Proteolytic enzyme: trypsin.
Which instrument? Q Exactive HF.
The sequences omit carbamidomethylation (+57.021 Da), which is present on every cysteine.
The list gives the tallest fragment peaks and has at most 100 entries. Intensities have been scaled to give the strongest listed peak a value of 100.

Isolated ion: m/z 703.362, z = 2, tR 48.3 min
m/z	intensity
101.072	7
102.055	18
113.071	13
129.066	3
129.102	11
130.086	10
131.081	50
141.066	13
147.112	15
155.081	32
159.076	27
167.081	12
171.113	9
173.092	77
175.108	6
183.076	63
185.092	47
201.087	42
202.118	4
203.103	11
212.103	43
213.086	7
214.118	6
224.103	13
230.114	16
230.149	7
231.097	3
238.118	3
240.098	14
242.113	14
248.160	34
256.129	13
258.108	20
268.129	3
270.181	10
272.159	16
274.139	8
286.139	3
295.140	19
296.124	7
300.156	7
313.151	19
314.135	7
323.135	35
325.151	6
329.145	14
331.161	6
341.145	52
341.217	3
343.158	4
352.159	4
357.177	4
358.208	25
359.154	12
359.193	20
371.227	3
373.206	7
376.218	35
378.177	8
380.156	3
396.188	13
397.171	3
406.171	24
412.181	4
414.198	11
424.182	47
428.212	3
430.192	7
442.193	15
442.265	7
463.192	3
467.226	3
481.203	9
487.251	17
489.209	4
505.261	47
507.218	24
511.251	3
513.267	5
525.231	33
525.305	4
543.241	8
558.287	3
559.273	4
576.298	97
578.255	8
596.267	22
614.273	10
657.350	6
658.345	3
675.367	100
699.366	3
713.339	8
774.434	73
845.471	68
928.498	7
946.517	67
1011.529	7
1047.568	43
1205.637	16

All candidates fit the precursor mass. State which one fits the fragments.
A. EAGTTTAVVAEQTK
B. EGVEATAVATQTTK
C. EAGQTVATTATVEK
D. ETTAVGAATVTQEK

Option A.

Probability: 0.99
Peak labels: y1 = 147.112 | y2 = 248.160 | y3 = 376.218 | y4 = 505.261 | y5 = 576.298 | y6 = 675.367 | y7 = 774.434 | y8 = 845.471 | y9 = 946.517 | y10 = 1047.568 | y12 = 1205.637 | b2 = 201.087 | b3 = 258.108 | b4 = 359.154 | y1-18 = 129.102 | y1-17 = 130.086 | y2-18 = 230.149 | y3-18 = 358.208 | y3-17 = 359.193 | y4-18 = 487.251 | y5-18 = 558.287 | y5-17 = 559.273 | y6-18 = 657.350 | y6-17 = 658.345 | b2-18 = 183.076 | b3-18 = 240.098 | b4-18 = 341.145 | b5-18 = 442.193 | b6-18 = 543.241 | b7-18 = 614.273 | b8-18 = 713.339 | a1 = 102.055 | a2 = 173.092 | a3 = 230.114 | a4 = 331.161 | internal-AG = 129.066 | internal-GT-28 = 131.081 | internal-GT-18 = 141.066 | internal-GT = 159.076 | internal-AV = 171.113 | internal-TT-28 = 175.108 | internal-TT-18 = 185.092 | internal-TT = 203.103 | internal-TTA-18 = 256.129 | internal-AVV = 270.181 | internal-TAV = 272.159 | internal-TTA = 274.139 | internal-VAE = 300.156 | internal-AEQ = 329.145 | internal-AVVA = 341.217 | internal-TAVV = 371.227 | internal-TTAV = 373.206 | internal-VAEQ = 428.212 | internal-AEQT = 430.192 | immonium Q = 101.072